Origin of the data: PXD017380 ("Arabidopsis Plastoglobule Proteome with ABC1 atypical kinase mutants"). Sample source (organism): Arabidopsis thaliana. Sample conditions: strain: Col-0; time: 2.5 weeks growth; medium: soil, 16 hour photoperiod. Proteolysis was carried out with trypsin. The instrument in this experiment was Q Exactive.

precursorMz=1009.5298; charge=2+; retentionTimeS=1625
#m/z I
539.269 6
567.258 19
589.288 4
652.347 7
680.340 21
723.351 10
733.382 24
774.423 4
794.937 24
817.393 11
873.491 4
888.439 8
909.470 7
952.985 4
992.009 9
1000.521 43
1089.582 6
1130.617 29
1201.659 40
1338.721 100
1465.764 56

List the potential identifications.
1) LSGGDHIHAGTVVGKLEGDR	99%

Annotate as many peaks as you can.
- 567.258: b6
- 589.288: y5
- 652.347: a7
- 680.340: b7
- 774.423: y7
- 794.937: y15(2+)
- 817.393: b8
- 873.491: y8
- 888.439: b9
- 909.470: y18(2+)
- 952.985: y19(2+)
- 1000.521: parent-H2O(2+)
- 1130.617: y11
- 1201.659: y12
- 1338.721: y13

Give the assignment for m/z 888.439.
Peak at m/z 888.439, assigned b9: the first 9 residues (LSGGDHIHA), charge 1+.

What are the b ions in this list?
b6, b7, b8 and b9.

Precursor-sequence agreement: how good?
The calculated m/z is 1009.5243, so the error is +5.4 ppm.